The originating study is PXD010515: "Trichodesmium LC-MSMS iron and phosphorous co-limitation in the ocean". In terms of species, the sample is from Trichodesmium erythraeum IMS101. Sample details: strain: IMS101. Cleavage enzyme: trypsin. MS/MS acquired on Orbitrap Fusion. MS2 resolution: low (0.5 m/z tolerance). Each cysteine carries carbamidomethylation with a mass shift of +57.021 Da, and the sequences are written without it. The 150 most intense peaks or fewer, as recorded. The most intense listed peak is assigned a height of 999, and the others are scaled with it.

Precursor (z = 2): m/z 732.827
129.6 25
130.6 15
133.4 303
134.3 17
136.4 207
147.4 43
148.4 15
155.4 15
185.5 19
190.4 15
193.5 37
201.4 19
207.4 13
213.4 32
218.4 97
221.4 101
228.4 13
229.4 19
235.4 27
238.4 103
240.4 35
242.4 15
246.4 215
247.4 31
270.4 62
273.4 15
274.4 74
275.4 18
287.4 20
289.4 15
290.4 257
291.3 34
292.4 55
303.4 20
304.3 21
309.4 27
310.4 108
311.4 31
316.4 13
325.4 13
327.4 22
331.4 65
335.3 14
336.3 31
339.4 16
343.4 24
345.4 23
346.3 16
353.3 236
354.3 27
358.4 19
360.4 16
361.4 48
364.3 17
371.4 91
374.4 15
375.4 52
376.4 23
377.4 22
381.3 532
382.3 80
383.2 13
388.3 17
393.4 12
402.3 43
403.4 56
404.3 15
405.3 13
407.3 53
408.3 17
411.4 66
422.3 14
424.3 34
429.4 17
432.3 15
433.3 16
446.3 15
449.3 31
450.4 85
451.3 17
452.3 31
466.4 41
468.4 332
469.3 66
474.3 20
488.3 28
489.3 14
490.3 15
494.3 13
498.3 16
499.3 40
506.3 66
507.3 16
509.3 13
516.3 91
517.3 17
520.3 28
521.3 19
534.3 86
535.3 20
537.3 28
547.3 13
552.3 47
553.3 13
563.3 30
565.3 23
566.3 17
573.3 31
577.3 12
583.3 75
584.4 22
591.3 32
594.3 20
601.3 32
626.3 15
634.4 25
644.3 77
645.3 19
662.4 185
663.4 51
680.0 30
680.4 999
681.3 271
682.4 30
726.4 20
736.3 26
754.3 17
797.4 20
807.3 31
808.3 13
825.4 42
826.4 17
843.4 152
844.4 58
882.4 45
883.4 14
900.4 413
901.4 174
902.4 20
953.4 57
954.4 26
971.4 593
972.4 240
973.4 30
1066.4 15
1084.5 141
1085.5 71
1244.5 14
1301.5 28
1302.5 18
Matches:
1. YGCIAGYPDGTYK (99%)
Elemental formula: C66H93N15O21S
Intensity explained: 54%
Cleavages seen: 10 of 12
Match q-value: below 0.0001
Fragment matches:
  680.4 y6
  971.4 y9
  381.3 b3
  900.4 y8
  468.4 y4
  681.3 y6+i
  972.4 y9+i
  353.3 a3
  662.4 y6-H2O
  901.4 y8+i
  843.4 y7
  1084.5 y10
  310.4 y2
  221.4 b2
  450.4 y4-H2O
  382.3 b3+i
  583.3 y5
  1085.5 y10+i
  411.4 y3
  469.3 y4+i
  844.4 y7+i
  953.4 y9-H2O
  825.4 y7-H2O
  466.4 a4
  537.3 a5
  584.4 y5+i
  451.3 y4-H2O+i